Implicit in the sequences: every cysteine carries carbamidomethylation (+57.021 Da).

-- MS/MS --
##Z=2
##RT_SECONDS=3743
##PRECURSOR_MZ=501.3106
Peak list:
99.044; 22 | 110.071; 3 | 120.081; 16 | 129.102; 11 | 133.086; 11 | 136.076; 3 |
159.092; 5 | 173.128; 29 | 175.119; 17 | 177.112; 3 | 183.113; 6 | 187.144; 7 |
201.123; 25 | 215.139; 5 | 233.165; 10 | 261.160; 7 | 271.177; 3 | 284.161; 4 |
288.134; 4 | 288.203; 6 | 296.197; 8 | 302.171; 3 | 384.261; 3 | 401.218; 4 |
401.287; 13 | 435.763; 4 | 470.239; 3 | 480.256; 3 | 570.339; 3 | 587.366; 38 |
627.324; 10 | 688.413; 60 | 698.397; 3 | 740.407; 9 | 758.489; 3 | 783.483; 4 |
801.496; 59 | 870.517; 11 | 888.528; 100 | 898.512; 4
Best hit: ISLTWLIR, probability 99%
PTMs: none; Elemental formula: C48H80N12O11; Calculated monoisotopic mass: 1000.6070 Da; Mass error: -0.3 ppm; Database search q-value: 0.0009; Observed mass: 1000.607 Da; Order not fixed by the main ion series: none
Matched peaks: imm W (159.092); a2 (173.128); y1 (175.119); b2-H2O (183.113); internal LT-CO (187.144); b2 (201.123); internal LT (215.139); y2-NH3 (271.177); internal SLT-H2O (284.161); internal TW (288.134); y2 (288.203); b3-H2O (296.197); internal SLT (302.171); y3-NH3 (384.261); internal LTW (401.218); y3 (401.287); y7-H2O^2 (435.763); y4-NH3 (570.339); y4 (587.366); y5 (688.413); y6-H2O (783.483); y6 (801.496); y7-H2O (870.517); y7 (888.528)

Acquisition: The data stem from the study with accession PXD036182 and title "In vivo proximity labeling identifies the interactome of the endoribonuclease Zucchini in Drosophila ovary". The sample was prepared from Drosophila melanogaster. Conditions of this sample: material: ovary; genotype: transgenic Zucchini-TurboID; treatment: bait: Zucchini-TurboID; extract: streptavidin-enriched biotinylated peptides. The digestion used trypsin. The peptide ions were fragmented by HCD; the mass spectrometer was Orbitrap Eclipse.